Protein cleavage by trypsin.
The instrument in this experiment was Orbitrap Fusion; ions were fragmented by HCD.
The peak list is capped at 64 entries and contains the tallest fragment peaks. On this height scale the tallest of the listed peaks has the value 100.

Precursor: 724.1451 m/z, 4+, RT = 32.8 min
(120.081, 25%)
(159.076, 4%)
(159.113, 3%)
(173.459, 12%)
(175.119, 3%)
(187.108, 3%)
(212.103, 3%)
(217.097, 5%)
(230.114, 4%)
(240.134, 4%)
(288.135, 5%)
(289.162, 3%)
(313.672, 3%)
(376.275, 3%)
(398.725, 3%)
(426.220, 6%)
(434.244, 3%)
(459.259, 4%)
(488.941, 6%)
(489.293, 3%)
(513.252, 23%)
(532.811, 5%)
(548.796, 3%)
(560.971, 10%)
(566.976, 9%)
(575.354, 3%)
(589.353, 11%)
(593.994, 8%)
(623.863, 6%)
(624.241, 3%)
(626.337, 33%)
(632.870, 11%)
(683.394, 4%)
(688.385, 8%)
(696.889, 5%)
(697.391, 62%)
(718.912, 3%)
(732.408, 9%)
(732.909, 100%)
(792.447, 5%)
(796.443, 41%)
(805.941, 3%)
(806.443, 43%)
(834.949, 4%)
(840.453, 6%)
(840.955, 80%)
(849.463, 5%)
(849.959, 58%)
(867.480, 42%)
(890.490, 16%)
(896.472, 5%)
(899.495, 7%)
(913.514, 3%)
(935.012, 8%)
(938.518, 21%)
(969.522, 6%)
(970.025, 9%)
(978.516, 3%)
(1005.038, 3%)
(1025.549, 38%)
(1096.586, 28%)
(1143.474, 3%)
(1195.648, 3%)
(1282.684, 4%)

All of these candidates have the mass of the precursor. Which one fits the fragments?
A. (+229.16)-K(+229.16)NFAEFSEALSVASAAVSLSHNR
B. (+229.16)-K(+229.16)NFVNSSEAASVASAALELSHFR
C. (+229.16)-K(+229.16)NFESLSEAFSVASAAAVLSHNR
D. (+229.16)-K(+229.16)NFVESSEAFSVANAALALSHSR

The peptide is (+229.16)-K(+229.16)NFESLSEAFSVASAAAVLSHNR (C). Matches (b and y ions) = 6 for A, 2 for B, 26 for C and 1 for D.

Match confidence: very strong
Ion assignments: [(120.081, "immonium F"), (159.076, "internal-AS"), (159.113, "internal-SV-28"), (175.119, "y1"), (187.108, "internal-SV"), (212.103, "internal-ASA-18"), (230.114, "internal-ASA"), (289.162, "y2"), (313.672, "y5(2+)"), (398.725, "y7(2+)"), (426.220, "y3"), (434.244, "y8(2+)"), (489.293, "b4(2+)"), (513.252, "y4"), (532.811, "b5(2+)"), (548.796, "y11(2+)"), (589.353, "b6(2+)"), (623.863, "b7-18(2+)"), (626.337, "y5"), (632.870, "b7(2+)"), (688.385, "b8-18(2+)"), (697.391, "b8(2+)"), (732.909, "b9(2+)"), (796.443, "y7"), (806.443, "b10(2+)"), (840.955, "b11-18(2+)"), (849.463, "y8-18"), (849.959, "b11(2+)"), (867.480, "y8"), (890.490, "b12-18(2+)"), (899.495, "b12(2+)"), (935.012, "b13(2+)"), (938.518, "y9"), (969.522, "b14-18(2+)"), (970.025, "b14-18(2+)+i"), (1005.038, "b15-18(2+)"), (1025.549, "y10"), (1096.586, "y11"), (1195.648, "y12"), (1282.684, "y13")]